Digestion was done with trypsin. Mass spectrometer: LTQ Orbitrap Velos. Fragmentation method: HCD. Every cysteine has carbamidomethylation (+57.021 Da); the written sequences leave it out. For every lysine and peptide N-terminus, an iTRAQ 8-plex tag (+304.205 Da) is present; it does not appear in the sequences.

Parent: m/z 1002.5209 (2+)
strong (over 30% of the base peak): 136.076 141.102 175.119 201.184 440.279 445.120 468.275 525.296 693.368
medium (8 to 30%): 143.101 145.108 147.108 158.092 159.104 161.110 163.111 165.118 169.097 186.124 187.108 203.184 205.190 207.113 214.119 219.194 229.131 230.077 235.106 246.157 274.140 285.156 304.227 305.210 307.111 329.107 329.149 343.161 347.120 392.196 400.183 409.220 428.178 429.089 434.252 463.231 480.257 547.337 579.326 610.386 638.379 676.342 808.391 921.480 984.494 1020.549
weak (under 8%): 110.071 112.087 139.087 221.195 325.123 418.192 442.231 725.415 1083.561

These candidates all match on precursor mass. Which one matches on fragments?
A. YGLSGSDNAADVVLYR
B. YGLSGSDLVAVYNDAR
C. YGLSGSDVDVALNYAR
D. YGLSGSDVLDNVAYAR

Answer D: YGLSGSDVLDNVAYAR. b and y ions that find a matching peak: 7 for A, 9 for B, 11 for C and 15 for D.

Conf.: 99%
Ions assigned: immonium R-NH3 (112.087), immonium Y (136.076), y1-NH3 (158.092), y1 (175.119), NV-CO internal (186.124), AY-CO internal (207.113), NV internal (214.119), y2-NH3 (229.131), DN internal (230.077), AY internal (235.106), y2 (246.157), NVA internal (285.156), intact tag (305.210), DNV internal (329.149), LDN internal (343.161), SGSD internal (347.120), y3-NH3 (392.196), DNVA internal (400.183), y3 (409.220), a1 (440.279), VLDN internal (442.231), y4-NH3 (463.231), b1 (468.275), y4 (480.257), b2 (525.296), y5 (579.326), a3 (610.386), b3 (638.379), y6-NH3 (676.342), y6 (693.368), b4 (725.415), y7 (808.391), y8 (921.480), b7 (984.494), y9 (1020.549), b8 (1083.561)